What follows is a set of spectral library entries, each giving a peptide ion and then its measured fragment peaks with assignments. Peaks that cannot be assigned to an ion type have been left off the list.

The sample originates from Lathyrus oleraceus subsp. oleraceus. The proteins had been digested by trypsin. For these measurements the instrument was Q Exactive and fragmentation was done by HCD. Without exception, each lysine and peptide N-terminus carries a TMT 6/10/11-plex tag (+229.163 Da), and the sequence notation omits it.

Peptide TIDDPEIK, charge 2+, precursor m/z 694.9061
m/z:199.108, relInt:319, annotation:internal PE-CO
m/z:227.102, relInt:1272, annotation:internal PE
m/z:230.170, relInt:10000, annotation:whole tag
m/z:303.223, relInt:1799, annotation:a(1)
m/z:331.217, relInt:3427, annotation:b(1)
m/z:340.186, relInt:270, annotation:internal PEI
m/z:342.129, relInt:311, annotation:internal DPE
m/z:359.248, relInt:299, annotation:y(1)-NH3
m/z:376.275, relInt:4844, annotation:y(1)
m/z:416.306, relInt:852, annotation:a(2)
m/z:426.290, relInt:360, annotation:b(2)-H2O
m/z:444.302, relInt:1084, annotation:b(2)
m/z:457.157, relInt:263, annotation:internal DDPE
m/z:489.359, relInt:2548, annotation:y(2)
m/z:559.329, relInt:4228, annotation:b(3)
m/z:618.404, relInt:596, annotation:y(3)
m/z:656.346, relInt:435, annotation:b(4)-H2O
m/z:674.355, relInt:8375, annotation:b(4)
m/z:715.455, relInt:8641, annotation:y(4)
m/z:830.480, relInt:622, annotation:y(5)
m/z:872.456, relInt:425, annotation:a(6)
m/z:900.453, relInt:740, annotation:b(6)
m/z:945.509, relInt:295, annotation:y(6)
m/z:1013.535, relInt:495, annotation:b(7)
m/z:1058.597, relInt:280, annotation:y(7)
ID confidence: 99%

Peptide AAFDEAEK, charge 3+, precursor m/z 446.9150
m/z:120.081, relInt:3877, annotation:F immonium
m/z:173.092, relInt:909, annotation:internal EA-CO
m/z:183.076, relInt:327, annotation:internal EA-H2O
m/z:201.087, relInt:378, annotation:internal EA
m/z:217.082, relInt:303, annotation:internal DE-CO
m/z:227.066, relInt:199, annotation:internal DE-H2O
m/z:230.170, relInt:7764, annotation:whole tag
m/z:244.158, relInt:850, annotation:y(2)-H2O^2+
m/z:245.077, relInt:641, annotation:internal DE
m/z:263.102, relInt:328, annotation:internal FD
m/z:273.212, relInt:1671, annotation:a(1)
m/z:301.207, relInt:4512, annotation:b(1)
m/z:344.249, relInt:1711, annotation:a(2)
m/z:359.249, relInt:194, annotation:y(1)-NH3
m/z:372.244, relInt:7720, annotation:b(2)
m/z:376.275, relInt:10000, annotation:y(1)
m/z:487.308, relInt:2034, annotation:y(2)-H2O
m/z:491.318, relInt:1415, annotation:a(3)
m/z:505.318, relInt:5098, annotation:y(2)
m/z:519.313, relInt:2715, annotation:b(3)
m/z:576.355, relInt:1841, annotation:y(3)
m/z:634.339, relInt:8950, annotation:b(4)
m/z:687.385, relInt:192, annotation:y(4)-H2O
m/z:735.387, relInt:935, annotation:a(5)
m/z:763.382, relInt:1857, annotation:b(5)
ID confidence: 99%

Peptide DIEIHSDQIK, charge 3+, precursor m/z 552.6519
m/z:110.072, relInt:10000, annotation:H immonium
m/z:175.071, relInt:174, annotation:internal SD-CO
m/z:197.103, relInt:175, annotation:internal HS-CO
m/z:203.066, relInt:242, annotation:internal SD
m/z:223.155, relInt:229, annotation:internal IH-CO
m/z:225.098, relInt:539, annotation:internal HS
m/z:230.170, relInt:3853, annotation:whole tag
m/z:243.134, relInt:165, annotation:internal IE
m/z:251.150, relInt:311, annotation:internal IH
m/z:322.114, relInt:294, annotation:internal HSD-H2O
m/z:340.125, relInt:344, annotation:internal HSD
m/z:345.197, relInt:2661, annotation:b(1)
m/z:376.276, relInt:3979, annotation:y(1)
m/z:419.237, relInt:363, annotation:b(5)^2+
m/z:430.286, relInt:891, annotation:a(2)
m/z:458.281, relInt:1943, annotation:b(2)
m/z:462.752, relInt:195, annotation:b(6)^2+
m/z:489.359, relInt:1178, annotation:y(2)
m/z:511.262, relInt:170, annotation:b(7)-H2O^2+
m/z:520.269, relInt:468, annotation:b(7)^2+
m/z:559.329, relInt:1666, annotation:a(3)
m/z:587.324, relInt:9287, annotation:b(3)
m/z:600.390, relInt:754, annotation:y(3)-NH3
m/z:617.417, relInt:919, annotation:y(3)
m/z:672.413, relInt:956, annotation:a(4)
m/z:700.408, relInt:2347, annotation:b(4)
m/z:732.444, relInt:532, annotation:y(4)
m/z:819.476, relInt:1058, annotation:y(5)
ID confidence: 99%

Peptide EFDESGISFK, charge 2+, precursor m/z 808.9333
m/z:120.081, relInt:1130, annotation:F immonium
m/z:230.170, relInt:10000, annotation:whole tag
m/z:331.218, relInt:2089, annotation:a(1)
m/z:359.212, relInt:2800, annotation:b(1)
m/z:376.275, relInt:2279, annotation:y(1)
m/z:478.285, relInt:461, annotation:a(2)
m/z:506.281, relInt:881, annotation:b(2)
m/z:523.346, relInt:883, annotation:y(2)
m/z:610.376, relInt:1686, annotation:y(3)
m/z:621.308, relInt:2761, annotation:b(3)
m/z:750.349, relInt:612, annotation:b(4)
m/z:837.381, relInt:895, annotation:b(5)
m/z:867.513, relInt:858, annotation:y(6)
m/z:894.404, relInt:1423, annotation:b(6)
m/z:979.493, relInt:834, annotation:a(7)
m/z:1007.482, relInt:635, annotation:b(7)
ID confidence: 99%

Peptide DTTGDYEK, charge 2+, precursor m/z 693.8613
m/z:136.075, relInt:524, annotation:Y immonium
m/z:230.170, relInt:10000, annotation:whole tag
m/z:345.197, relInt:4897, annotation:b(1)
m/z:376.275, relInt:3321, annotation:y(1)
m/z:418.249, relInt:1193, annotation:a(2)
m/z:446.245, relInt:1461, annotation:b(2)
m/z:487.305, relInt:239, annotation:y(2)-H2O
m/z:505.319, relInt:1292, annotation:y(2)
m/z:519.298, relInt:640, annotation:a(3)
m/z:547.292, relInt:941, annotation:b(3)
m/z:604.315, relInt:651, annotation:b(4)
m/z:668.382, relInt:3513, annotation:y(3)
m/z:701.327, relInt:279, annotation:b(5)-H2O
m/z:719.341, relInt:5517, annotation:b(5)
m/z:840.430, relInt:1224, annotation:y(5)
m/z:854.409, relInt:480, annotation:a(6)
m/z:882.400, relInt:432, annotation:b(6)
m/z:941.470, relInt:331, annotation:y(6)
m/z:1011.445, relInt:449, annotation:b(7)
m/z:1042.529, relInt:820, annotation:y(7)
ID confidence: 99%

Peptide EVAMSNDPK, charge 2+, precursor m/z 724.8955
m/z:213.087, relInt:237, annotation:internal DP
m/z:230.170, relInt:10000, annotation:whole tag
m/z:331.217, relInt:1779, annotation:a(1)
m/z:359.213, relInt:4314, annotation:b(1)
m/z:376.275, relInt:1866, annotation:y(1)
m/z:430.286, relInt:744, annotation:a(2)
m/z:458.281, relInt:2322, annotation:b(2)
m/z:473.329, relInt:7734, annotation:y(2)
m/z:529.318, relInt:1753, annotation:b(3)
m/z:660.357, relInt:793, annotation:b(4)
m/z:747.388, relInt:359, annotation:b(5)
m/z:861.433, relInt:386, annotation:b(6)
m/z:976.460, relInt:1755, annotation:b(7)
ID confidence: 99%